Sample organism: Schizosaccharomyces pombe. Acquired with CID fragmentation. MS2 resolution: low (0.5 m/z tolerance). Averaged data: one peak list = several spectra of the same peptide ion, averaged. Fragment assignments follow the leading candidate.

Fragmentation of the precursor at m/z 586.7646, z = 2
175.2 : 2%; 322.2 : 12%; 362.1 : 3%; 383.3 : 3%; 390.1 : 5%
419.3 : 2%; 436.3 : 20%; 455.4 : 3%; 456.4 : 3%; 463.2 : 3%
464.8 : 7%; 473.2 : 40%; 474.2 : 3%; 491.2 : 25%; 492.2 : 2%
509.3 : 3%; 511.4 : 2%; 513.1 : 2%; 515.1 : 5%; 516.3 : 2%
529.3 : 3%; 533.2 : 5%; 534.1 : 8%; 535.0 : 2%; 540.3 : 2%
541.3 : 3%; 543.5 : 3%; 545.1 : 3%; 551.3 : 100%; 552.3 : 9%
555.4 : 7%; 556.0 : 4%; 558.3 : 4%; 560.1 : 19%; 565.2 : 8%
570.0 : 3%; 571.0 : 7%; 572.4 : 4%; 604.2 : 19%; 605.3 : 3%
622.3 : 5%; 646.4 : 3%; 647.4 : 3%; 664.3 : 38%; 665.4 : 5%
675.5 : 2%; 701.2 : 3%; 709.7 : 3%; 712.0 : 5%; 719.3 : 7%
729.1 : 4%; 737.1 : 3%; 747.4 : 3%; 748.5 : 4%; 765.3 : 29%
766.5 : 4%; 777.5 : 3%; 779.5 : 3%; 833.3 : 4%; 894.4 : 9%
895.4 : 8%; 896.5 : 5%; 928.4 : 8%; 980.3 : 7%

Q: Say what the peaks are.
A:
- y1, 175.2
- y2, 322.2
- y3, 436.3
- y4, 551.3
- y5, 664.3
- y6, 765.3
- y7, 928.4
- b4, 509.3
- b5, 622.3
- y4-18, 533.2
- y5-18, 646.4
- y6-18, 747.4
- b3-18, 390.1
- b4-18, 491.2
- b5-18, 604.2
- b6-18, 719.3
- b7-18, 833.3
- b8-18, 980.3
- b4-18 isotope, 492.2
- y4 isotope, 552.3
- b5-18 isotope, 605.3
- y5 isotope, 665.4

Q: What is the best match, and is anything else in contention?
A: EDYTLDNFR - almost certain, 99%

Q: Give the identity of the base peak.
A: Identity of m/z 551.3: y4 - the last 4 residues (DNFR), charge 1+.